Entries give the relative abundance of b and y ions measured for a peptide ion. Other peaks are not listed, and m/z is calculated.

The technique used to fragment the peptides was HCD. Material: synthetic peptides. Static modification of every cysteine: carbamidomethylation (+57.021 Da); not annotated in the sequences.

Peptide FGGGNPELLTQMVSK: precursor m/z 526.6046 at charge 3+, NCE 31
1) 147.113:21 y1
2) 205.097:17 b2
3) 234.145:36 y2
4) 262.119:6 b3
5) 319.140:4 b4
6) 333.213:17 y3
7) 347.184:6 y6^2
8) 403.726:1 y7^2
9) 433.183:58 b5
10) 464.254:31 y4
11) 530.236:26 b6
12) 573.315:15 y10^2
13) 592.312:19 y5
14) 658.848:24 y12^2
15) 659.278:70 b7
16) 687.358:1 y13^2
17) 693.360:100 y6
18) 772.362:28 b8
19) 806.444:44 y7
20) 885.446:4 b9
21) 919.528:44 y8
22) 986.494:1 b10
23) 1048.571:2 y9
24) 1114.553:5 b11
25) 1145.623:2 y10
26) 1245.593:1 b12

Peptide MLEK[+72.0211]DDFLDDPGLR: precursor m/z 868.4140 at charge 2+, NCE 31
1) 175.119:16 y1
2) 245.132:20 b2
3) 288.203:5 y2
4) 345.224:1 y3
5) 374.174:9 b3
6) 442.277:100 y4
7) 476.210:1 b7^2
8) 557.304:12 y5
9) 574.291:5 b4
10) 672.331:13 y6
11) 681.830:1 y11^2
12) 689.317:10 b5
13) 746.352:1 y12^2
14) 785.415:10 y7
15) 802.894:1 y13^2
16) 804.344:2 b6
17) 932.484:12 y8
18) 951.413:3 b7
19) 1047.510:14 y9
20) 1064.497:1 b8
21) 1162.537:14 y10
22) 1362.654:8 y11
23) 1491.696:6 y12

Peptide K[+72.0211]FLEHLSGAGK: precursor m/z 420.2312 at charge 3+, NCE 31
1) 138.089:1 y3^2
2) 147.113:24 y1
3) 166.600:1 y4^2
4) 204.134:34 y2
5) 266.658:1 y6^2
6) 275.171:8 y3
7) 332.193:23 y4
8) 335.188:39 y7^2
9) 348.192:19 b2
10) 364.192:34 b5^2
11) 399.709:21 y8^2
12) 419.225:100 y5
13) 456.251:58 y9^2
14) 461.276:23 b3
15) 464.250:3 b7^2
16) 492.761:9 b8^2
17) 529.785:47 y10^2
18) 532.309:42 y6
19) 556.790:2 b10^2
20) 590.318:19 b4
21) 669.368:27 y7
22) 727.377:23 b5
23) 798.410:17 y8
24) 840.461:2 b6
25) 911.495:3 y9
26) 927.493:1 b7
27) 984.515:4 b8
28) 1058.563:1 y10

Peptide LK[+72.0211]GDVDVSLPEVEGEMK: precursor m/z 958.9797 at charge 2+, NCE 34
1) 147.113:12 y1
2) 278.153:11 y2
3) 314.207:39 b2
4) 371.229:14 b3
5) 464.217:22 y4
6) 486.256:14 b4
7) 593.260:17 y5
8) 692.328:18 y6
9) 700.351:7 b6
10) 918.424:100 y8
11) 1031.508:18 y9
12) 1118.540:44 y10
13) 1217.608:20 y11
14) 1332.635:27 y12
15) 1431.704:8 y13
16) 1546.730:5 y14
17) 1603.752:32 y15

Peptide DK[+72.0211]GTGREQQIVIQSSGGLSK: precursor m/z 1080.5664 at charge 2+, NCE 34
1) 234.145:52 y2
2) 461.272:43 y5
3) 548.304:27 y6
4) 593.297:52 b10^2
5) 635.336:56 y7
6) 763.394:43 y8
7) 763.402:43 b13^2
8) 876.479:58 y9
9) 1023.053:34 y19^2
10) 1185.586:26 b10
11) 1284.654:100 b11
12) 1397.738:60 b12
13) 1525.797:60 b13

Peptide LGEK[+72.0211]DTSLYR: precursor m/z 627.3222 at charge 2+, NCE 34
1) 171.113:22 b2
2) 175.119:25 y1
3) 300.155:6 b3
4) 338.182:14 y2
5) 451.266:12 y3
6) 477.748:11 y7^2
7) 500.271:5 b4
8) 538.298:25 y4
9) 542.269:1 y8^2
10) 570.780:3 y9^2
11) 615.298:3 b5
12) 639.346:59 y5
13) 754.373:100 y6
14) 954.489:57 y7
15) 1083.532:19 y8
16) 1140.553:62 y9